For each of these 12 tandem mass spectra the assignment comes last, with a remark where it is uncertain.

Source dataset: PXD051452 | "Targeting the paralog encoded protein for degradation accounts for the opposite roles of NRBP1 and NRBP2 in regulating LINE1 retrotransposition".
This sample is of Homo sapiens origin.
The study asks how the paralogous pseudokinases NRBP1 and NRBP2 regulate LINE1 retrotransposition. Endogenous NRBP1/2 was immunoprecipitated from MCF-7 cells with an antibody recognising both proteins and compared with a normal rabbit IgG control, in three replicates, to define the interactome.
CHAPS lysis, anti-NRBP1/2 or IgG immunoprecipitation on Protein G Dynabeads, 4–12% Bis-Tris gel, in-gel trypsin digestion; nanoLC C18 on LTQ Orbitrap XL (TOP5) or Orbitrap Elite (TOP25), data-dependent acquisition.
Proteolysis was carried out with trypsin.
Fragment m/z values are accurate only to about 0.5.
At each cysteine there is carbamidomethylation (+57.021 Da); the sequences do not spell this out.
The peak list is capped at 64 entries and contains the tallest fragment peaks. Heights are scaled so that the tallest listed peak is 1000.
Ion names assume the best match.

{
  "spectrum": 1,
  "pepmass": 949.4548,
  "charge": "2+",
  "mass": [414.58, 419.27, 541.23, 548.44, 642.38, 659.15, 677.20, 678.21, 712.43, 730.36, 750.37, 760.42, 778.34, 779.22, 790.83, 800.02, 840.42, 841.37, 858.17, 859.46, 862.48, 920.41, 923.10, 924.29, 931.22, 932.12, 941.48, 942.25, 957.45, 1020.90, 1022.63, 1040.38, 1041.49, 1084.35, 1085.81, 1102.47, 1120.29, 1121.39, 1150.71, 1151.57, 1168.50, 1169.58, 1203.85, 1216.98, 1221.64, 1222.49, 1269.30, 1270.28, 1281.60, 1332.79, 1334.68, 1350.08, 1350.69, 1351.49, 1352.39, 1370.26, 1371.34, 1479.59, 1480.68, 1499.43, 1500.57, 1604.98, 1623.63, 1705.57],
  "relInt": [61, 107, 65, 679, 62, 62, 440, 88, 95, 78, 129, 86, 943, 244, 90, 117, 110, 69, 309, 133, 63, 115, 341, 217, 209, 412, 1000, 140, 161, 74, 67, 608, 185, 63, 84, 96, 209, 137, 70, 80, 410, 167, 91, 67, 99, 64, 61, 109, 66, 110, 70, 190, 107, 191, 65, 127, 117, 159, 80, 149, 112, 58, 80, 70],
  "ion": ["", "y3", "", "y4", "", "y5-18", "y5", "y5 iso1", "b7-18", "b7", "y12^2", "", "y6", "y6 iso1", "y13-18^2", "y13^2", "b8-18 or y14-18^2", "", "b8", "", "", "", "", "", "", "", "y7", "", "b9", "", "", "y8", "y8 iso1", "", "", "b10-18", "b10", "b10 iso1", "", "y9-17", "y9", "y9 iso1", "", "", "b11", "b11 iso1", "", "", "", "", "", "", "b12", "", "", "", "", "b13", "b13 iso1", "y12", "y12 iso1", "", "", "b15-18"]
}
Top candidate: AEVVETTQVYTEEE[+14.0157]TR
Reliability: good, 85%
Alternative assignments: something unlisted (speculative, 15%)

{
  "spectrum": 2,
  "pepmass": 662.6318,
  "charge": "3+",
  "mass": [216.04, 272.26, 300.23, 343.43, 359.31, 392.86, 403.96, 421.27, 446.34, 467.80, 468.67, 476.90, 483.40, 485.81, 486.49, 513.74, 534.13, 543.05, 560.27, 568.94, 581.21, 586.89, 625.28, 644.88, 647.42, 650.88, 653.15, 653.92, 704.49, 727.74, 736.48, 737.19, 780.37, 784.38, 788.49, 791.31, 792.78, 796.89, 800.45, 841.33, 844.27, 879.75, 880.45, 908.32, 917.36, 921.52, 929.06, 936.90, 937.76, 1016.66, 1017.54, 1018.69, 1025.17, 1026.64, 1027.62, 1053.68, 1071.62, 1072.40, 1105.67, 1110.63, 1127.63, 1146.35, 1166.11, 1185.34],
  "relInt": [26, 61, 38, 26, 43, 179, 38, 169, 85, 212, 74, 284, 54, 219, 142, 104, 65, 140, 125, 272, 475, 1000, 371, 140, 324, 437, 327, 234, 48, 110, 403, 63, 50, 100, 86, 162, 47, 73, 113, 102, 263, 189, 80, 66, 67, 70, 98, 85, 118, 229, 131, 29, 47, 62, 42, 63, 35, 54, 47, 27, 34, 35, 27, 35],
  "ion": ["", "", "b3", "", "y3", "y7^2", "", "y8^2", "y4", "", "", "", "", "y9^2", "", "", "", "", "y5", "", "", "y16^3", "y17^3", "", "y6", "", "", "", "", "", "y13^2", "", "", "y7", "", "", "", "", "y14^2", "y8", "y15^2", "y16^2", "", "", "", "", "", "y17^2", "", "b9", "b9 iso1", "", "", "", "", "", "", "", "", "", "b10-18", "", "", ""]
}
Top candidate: IDASKNEE[+14.0157]DEGHSNSSPR
Reliability: tentative, 40%
Alternative assignments: IDASKNE[+14.0157]EDEGHSNSSPR (tentative, 40%); something unlisted (speculative, 20%)
The peaks do not settle the modification site.

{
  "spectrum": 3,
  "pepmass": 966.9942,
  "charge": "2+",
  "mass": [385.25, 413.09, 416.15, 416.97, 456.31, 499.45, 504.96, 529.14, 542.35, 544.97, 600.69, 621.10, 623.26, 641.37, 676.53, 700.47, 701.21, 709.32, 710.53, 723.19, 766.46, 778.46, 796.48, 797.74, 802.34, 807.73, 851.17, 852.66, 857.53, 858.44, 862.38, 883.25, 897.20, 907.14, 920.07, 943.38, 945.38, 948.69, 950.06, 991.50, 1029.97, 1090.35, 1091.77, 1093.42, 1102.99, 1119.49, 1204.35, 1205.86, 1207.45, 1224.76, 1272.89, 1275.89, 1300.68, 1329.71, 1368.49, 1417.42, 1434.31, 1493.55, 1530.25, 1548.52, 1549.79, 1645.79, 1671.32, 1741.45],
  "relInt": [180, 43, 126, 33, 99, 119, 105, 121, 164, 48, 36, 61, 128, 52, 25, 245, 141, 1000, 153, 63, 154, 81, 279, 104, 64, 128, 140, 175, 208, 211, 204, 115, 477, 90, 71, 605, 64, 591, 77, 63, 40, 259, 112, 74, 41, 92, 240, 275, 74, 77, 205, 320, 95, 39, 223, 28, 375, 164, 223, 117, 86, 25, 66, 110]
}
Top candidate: none found

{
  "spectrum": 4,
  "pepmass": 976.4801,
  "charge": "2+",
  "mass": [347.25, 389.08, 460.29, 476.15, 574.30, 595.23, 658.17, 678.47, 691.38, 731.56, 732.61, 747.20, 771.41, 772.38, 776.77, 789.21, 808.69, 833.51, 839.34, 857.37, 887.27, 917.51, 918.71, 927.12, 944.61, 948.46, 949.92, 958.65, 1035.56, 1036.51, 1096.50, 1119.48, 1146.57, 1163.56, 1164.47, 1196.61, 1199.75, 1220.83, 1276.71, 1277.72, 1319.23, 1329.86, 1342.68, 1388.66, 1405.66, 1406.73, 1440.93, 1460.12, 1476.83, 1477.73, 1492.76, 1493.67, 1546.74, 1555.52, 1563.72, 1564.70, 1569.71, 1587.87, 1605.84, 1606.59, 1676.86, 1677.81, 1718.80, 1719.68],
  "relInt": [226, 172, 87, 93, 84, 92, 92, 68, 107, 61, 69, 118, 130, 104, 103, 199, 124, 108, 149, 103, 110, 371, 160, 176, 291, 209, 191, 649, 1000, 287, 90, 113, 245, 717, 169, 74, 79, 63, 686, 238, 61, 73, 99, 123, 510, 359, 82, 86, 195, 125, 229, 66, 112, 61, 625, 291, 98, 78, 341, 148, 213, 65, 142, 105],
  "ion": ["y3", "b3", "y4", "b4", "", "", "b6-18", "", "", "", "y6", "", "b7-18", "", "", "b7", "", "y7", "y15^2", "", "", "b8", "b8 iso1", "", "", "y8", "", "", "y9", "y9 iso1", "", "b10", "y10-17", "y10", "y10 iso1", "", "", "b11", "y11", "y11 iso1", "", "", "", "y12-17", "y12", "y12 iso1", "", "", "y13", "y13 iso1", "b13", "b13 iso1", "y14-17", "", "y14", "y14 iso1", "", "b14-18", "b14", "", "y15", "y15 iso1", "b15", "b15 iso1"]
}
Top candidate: M[+15.9949]QLSAELQSDTE[+14.0157]EILSK
Reliability: tentative, 45%
Alternative assignments: M[+15.9949]QLSAELQSDTEE[+14.0157]ILSK (tentative, 40%)
The peaks do not settle the modification site.

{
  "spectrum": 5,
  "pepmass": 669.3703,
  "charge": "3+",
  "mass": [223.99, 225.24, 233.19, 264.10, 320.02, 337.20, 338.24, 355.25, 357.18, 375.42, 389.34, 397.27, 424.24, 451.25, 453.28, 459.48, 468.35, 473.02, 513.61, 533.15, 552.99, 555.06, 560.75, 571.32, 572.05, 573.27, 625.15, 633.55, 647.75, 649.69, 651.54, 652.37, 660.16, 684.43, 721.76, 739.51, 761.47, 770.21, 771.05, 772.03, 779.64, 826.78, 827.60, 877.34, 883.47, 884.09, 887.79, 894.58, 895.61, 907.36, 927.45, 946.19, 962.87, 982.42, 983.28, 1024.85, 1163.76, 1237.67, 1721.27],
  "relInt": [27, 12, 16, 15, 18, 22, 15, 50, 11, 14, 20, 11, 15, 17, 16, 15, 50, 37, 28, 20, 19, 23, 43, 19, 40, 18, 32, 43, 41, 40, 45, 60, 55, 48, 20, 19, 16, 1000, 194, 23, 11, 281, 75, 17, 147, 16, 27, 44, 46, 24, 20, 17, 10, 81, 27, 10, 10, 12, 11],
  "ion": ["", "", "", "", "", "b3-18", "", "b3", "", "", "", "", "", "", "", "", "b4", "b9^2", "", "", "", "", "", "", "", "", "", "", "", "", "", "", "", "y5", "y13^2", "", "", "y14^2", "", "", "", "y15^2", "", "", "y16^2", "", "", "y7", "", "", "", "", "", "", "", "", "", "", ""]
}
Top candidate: [+26.0157]-QSILPPPQGPAPIPFQHR
Reliability: speculative, 30%
Alternative assignments: something unlisted (fair, 70%)

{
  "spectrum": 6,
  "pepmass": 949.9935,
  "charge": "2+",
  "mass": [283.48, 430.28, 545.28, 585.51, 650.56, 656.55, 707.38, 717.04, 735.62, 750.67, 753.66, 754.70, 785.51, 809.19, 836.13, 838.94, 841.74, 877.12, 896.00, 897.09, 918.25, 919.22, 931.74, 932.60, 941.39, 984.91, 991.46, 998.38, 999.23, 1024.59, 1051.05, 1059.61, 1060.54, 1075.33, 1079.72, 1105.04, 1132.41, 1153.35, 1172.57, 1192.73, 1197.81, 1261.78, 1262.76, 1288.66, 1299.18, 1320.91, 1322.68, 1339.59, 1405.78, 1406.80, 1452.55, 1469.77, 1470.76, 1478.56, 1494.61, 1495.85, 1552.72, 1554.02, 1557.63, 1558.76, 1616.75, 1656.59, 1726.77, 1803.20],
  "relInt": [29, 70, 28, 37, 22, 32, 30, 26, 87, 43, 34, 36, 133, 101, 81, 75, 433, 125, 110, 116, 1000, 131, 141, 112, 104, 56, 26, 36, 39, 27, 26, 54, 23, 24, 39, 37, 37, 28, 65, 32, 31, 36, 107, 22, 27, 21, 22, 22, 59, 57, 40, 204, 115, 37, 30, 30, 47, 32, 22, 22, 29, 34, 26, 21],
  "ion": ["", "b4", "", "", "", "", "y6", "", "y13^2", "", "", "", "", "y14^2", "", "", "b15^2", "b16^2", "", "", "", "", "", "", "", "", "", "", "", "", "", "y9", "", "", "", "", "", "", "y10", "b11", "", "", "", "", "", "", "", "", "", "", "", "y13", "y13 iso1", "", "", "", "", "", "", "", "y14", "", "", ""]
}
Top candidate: [+26.0157]-AGKFPSLLTHNENM[+15.9949]VAK
Reliability: good, 85%
Alternative assignments: something unlisted (speculative, 15%)

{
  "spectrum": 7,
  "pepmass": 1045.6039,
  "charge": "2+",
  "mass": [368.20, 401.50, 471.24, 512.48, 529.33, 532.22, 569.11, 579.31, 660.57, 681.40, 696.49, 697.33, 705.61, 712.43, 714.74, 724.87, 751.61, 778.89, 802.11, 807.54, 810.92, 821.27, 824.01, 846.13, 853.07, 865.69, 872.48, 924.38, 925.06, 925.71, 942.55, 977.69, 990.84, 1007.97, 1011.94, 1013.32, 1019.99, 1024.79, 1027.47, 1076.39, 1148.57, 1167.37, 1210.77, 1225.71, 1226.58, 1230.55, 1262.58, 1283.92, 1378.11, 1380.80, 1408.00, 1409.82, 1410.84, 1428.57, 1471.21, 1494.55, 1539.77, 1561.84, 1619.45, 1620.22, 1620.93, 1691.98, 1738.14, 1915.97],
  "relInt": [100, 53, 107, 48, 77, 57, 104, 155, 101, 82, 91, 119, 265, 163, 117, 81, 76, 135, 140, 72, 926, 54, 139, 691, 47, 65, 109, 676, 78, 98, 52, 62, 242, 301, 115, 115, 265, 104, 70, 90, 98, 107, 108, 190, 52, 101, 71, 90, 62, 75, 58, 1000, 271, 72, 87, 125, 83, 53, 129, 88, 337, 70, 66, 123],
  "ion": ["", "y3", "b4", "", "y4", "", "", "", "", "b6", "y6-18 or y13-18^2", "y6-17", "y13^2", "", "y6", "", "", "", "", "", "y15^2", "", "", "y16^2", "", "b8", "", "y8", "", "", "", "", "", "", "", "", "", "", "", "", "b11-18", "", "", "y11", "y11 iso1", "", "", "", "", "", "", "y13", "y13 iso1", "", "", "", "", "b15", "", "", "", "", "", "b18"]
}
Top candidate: [+26.0157]-LFLAPLPSSDVPLGQQLLR
Reliability: good, 85%
Alternative assignments: something unlisted (speculative, 15%)

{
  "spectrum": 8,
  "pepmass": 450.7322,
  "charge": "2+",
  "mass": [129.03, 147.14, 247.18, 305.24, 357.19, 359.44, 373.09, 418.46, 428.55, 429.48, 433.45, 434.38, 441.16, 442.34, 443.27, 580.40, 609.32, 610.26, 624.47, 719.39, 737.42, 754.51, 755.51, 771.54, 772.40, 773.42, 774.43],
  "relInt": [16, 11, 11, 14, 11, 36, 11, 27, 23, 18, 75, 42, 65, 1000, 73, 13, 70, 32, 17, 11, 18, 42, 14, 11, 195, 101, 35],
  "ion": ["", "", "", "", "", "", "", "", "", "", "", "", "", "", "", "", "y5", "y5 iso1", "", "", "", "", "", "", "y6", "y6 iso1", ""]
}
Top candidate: KYNW[+3.9949]SAK
Reliability: good, 85%
Alternative assignments: something unlisted (speculative, 15%)

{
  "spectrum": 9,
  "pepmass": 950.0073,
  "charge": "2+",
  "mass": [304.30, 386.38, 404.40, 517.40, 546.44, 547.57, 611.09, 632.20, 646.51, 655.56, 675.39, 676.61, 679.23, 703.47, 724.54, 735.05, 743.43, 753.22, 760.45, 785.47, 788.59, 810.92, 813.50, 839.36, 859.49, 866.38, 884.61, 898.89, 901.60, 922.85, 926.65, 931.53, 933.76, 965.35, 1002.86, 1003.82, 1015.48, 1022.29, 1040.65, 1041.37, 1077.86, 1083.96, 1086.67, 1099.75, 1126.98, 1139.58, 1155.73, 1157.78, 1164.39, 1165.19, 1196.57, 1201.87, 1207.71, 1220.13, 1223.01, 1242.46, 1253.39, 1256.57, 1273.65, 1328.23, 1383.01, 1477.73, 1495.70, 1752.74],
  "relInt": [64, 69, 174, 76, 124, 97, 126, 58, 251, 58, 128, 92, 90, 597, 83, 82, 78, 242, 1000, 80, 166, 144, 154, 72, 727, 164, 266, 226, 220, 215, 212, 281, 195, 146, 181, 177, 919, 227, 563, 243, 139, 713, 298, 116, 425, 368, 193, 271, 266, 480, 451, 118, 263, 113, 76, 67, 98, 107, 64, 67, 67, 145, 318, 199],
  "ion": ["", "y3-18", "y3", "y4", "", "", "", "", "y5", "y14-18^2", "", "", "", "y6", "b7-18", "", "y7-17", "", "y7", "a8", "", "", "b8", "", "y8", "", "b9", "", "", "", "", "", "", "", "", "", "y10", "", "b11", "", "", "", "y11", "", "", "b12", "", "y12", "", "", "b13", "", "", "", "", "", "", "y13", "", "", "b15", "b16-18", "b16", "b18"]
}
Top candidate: LSVEE[+14.0157]AVAAGVVGGEIQEK
Reliability: tentative, 45%
Alternative assignments: LSVE[+14.0157]EAVAAGVVGGEIQEK (tentative, 45%); something unlisted (speculative, 10%)
The peaks do not settle the modification site.

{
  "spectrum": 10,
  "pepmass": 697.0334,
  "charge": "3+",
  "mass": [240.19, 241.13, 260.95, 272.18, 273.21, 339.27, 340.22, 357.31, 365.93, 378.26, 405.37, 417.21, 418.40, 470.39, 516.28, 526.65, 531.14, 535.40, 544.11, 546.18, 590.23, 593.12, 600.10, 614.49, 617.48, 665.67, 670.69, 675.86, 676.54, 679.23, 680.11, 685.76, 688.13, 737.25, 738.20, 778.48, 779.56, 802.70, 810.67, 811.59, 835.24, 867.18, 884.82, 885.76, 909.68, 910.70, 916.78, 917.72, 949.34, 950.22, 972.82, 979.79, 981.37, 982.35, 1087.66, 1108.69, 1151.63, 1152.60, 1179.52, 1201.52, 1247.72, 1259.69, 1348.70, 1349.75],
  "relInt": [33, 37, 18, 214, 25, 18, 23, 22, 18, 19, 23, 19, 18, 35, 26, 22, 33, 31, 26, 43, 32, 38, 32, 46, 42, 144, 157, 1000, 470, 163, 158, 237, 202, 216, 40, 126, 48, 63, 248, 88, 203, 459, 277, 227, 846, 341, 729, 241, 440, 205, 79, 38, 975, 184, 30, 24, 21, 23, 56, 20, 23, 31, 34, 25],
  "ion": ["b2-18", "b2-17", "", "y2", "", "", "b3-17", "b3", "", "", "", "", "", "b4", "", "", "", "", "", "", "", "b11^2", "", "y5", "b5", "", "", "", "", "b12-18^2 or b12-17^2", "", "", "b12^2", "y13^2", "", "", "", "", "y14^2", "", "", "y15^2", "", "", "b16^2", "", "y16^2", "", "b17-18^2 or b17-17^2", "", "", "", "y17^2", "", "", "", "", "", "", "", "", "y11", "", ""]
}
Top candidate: KEVIM[+15.9949]GRPGTVW[+3.9949]TNVEPR
Reliability: fair, 80%
Alternative assignments: something unlisted (speculative, 20%)

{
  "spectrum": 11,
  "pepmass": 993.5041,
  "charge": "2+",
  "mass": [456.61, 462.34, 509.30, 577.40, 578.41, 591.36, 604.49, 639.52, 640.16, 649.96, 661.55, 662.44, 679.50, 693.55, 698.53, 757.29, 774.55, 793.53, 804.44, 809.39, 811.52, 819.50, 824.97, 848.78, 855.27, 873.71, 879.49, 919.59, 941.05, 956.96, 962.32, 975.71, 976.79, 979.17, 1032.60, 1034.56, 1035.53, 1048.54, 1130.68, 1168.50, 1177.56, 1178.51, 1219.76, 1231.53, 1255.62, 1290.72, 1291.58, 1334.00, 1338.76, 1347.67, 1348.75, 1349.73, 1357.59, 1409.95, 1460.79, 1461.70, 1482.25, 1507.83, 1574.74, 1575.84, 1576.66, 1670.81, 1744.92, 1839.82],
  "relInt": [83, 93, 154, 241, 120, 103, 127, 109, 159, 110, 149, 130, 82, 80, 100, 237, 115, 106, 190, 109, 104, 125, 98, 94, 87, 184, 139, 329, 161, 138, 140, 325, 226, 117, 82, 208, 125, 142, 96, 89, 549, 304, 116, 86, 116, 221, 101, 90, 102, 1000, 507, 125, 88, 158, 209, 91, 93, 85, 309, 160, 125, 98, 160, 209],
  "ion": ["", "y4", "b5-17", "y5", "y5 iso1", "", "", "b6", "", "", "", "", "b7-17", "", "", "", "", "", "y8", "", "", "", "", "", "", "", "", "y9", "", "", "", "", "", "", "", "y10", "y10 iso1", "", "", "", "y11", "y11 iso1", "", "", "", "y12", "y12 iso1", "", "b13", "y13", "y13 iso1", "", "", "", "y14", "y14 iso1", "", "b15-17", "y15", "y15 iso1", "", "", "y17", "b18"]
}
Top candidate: LQGINLGLE[+14.0157]DDGVADESVK
Reliability: tentative, 60%
Alternative assignments: LQGINLGLED[+14.0157]DGVADESVK (speculative, 20%); LQGINLGLEDD[+14.0157]GVADESVK (speculative, 5%); something unlisted (speculative, 15%)
The peaks do not settle the modification site.

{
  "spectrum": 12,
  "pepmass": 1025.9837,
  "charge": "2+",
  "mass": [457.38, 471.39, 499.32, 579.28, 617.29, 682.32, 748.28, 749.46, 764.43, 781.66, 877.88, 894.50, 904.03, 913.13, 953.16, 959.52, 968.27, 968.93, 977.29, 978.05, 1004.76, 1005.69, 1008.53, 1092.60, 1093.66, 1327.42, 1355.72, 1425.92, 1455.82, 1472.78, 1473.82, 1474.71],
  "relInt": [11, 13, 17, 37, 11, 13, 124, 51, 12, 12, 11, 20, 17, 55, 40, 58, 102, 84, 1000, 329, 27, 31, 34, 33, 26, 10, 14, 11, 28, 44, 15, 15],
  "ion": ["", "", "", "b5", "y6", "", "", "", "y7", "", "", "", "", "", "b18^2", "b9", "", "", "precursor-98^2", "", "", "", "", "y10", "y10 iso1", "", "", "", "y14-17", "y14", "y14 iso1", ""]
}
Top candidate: S[+79.9663]RSPAPPADKEAFAAEAQK
Reliability: tentative, 45%
Alternative assignments: SRS[+79.9663]PAPPADKEAFAAEAQK (tentative, 40%)
The peaks do not settle the modification site.